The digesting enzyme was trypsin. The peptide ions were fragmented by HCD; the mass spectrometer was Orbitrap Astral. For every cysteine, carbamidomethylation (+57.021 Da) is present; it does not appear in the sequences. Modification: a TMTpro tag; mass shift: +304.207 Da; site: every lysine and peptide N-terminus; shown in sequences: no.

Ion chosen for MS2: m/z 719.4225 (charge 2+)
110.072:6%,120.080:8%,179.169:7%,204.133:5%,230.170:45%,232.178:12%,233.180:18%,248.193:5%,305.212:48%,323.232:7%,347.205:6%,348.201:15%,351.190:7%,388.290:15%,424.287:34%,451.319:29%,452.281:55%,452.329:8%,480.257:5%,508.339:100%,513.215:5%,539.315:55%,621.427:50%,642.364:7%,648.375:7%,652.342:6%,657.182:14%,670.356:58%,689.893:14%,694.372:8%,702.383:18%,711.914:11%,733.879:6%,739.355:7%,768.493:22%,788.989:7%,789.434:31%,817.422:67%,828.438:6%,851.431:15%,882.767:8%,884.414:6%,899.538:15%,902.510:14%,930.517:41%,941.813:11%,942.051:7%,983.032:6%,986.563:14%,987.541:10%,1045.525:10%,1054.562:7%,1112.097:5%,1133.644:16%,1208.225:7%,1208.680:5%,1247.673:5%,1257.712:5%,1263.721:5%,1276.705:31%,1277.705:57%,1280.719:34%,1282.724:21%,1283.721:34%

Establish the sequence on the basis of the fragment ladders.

Precursor neutral mass is 1436.830 Da (m/z 719.4225, charge state 2+).

From the C-terminus, the y series, with water plus one proton (19.018) as its origin:
y1 451.319: +432.301 = K(+304.21)
y2 508.339: +57.020 = G
y3 621.427: +113.088 = L/I
y4 768.493: +147.066 = F
y5 899.538: +131.045 = M
y6 986.563: +87.025 = S
Gap from the last y ion to MH+: 451.27 = F with the terminal +304.21

b series, reading in from the N-terminus, initial value a proton (1.007):
b1 452.281: +451.274 = F with the terminal +304.21
b2 539.315: +87.034 = S
b3 670.356: +131.041 = M
b4 817.422: +147.066 = F
b5 930.517: +113.095 = L/I
b6 987.541: +57.024 = G
MH+ less water exceeds the last b ion by 432.29, corresponding to K(+304.21)

The matched peptide is FSMFLGK, calculated mass 1436.835 Da. The mass differences alone cannot distinguish L from I.

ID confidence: 99%
Identified fragments: 451.32 is y_1, 508.34 is y_2, 621.43 is y_3, 768.49 is y_4, 899.54 is y_5, 986.56 is y_6, 452.28 is b_1, 539.32 is b_2, 670.36 is b_3, 817.42 is b_4, 930.52 is b_5, 987.54 is b_6, 652.34 is b_3-H2O, 424.29 is a_1, 642.36 is a_3, 902.51 is a_5, 120.08 is Imm-F, 305.21 is cleaved tag